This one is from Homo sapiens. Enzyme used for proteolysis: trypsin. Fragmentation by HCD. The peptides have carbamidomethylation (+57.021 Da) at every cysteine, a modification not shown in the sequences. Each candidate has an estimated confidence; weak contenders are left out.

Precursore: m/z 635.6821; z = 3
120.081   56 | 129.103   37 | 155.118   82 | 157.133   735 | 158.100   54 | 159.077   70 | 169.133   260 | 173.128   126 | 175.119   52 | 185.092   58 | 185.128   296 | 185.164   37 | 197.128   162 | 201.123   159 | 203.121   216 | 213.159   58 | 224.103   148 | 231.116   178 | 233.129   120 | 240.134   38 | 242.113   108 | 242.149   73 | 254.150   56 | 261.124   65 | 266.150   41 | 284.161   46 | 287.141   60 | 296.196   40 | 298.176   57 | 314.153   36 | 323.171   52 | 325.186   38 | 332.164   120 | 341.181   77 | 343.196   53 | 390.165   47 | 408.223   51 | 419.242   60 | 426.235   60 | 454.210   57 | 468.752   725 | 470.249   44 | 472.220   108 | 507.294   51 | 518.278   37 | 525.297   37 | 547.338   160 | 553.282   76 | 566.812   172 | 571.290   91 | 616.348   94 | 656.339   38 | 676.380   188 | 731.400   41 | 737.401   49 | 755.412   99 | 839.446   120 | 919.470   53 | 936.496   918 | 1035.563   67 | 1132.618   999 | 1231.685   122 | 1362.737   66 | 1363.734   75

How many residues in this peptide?
17 residues.

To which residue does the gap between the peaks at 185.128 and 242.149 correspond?
The match is glycine (G): gap 57.021, residue mass 57.021.

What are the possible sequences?
ALGTTVMVPVPYEKMLR
Confidence: high

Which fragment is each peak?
{"a2": 157.133, "int. GT": 159.077, "int. VP-CO": 169.133, "int. TV-CO": 173.128, "y1": 175.119, "b2": 185.128, "int. VP": 197.128, "int. TV": 201.123, "int. VM-CO": 203.121, "int. VM": 231.116, "int. PY-CO": 233.129, "b3": 242.149, "int. PY": 261.124, "int. VPV": 296.196, "int. TVM-H2O": 314.153, "b4-H2O": 325.186, "int. TVM": 332.164, "b4": 343.196, "int. PYE": 390.165, "y3": 419.242, "b5-H2O": 426.235, "y7++": 468.752, "y4": 547.338, "y9++": 566.812, "y10++": 616.348, "b7-H2O": 656.339, "y5": 676.380, "y12++": 731.400, "b8-H2O": 755.412, "y6": 839.446, "y7-NH3": 919.470, "y7": 936.496, "y8": 1035.563, "y9": 1132.618, "y10": 1231.685, "y11": 1362.737, "y11 isotope": 1363.734}